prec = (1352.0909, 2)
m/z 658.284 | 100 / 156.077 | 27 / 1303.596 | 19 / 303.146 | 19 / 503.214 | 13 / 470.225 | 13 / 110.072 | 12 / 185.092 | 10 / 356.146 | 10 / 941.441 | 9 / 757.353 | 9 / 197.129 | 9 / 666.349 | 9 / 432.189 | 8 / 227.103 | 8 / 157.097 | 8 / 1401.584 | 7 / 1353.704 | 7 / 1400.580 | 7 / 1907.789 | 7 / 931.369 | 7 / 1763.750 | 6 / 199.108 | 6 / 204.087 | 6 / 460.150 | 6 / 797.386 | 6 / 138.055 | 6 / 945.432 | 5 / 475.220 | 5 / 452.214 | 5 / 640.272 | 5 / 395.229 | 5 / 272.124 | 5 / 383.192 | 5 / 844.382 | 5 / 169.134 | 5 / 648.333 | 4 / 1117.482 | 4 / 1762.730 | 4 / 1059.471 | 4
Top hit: SPSPTPVMGSPSC(cam)DPFNTSVPEEFH 0.99
Modifications: carbamidomethylation on C13
Molecular formula: C117H171N29O41S2
From protein: Liprin-beta-1 (PPFIBP1, Q86W92)
Position in protein: 377-401
Species: Homo sapiens
Precursor neutral mass: 2702.167 Da
Stretches of unproven order: S1-P2, P4-T5, P6-V7, G9-S10, P11-D14, P15-F16, P21-E22
Assignments: 110.072 H immonium; 156.077 y1; 157.097 a2; 169.134 int. PV-CO; 185.092 b2; 197.129 int. PV; 199.108 int. PT; 227.103 int. PE; 272.124 b3; 303.146 y2; 356.146 int. PEE; 383.192 int. PSPT; 395.229 int. PTPV; 432.189 y3; 452.214 b5-H2O; 460.150 int. PSC(cam)D; 470.225 b5; 503.214 int. PEEF; 640.272 y5-H2O; 648.333 b7-H2O; 658.284 y5; 666.349 b7; 757.353 y6; 797.386 b8; 844.382 y7; 941.441 b10; 945.432 y8; 1059.471 y9; 1117.482 y20(2+); 1303.596 y11; 1400.580 b14; 1401.584 b14 isotope; 1762.730 y15

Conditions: Sample species: Homo sapiens. Conditions of this sample: material: kidney tissue; method: LC-MS/MS, Q Exactive HF. Fragment ions were generated by HCD.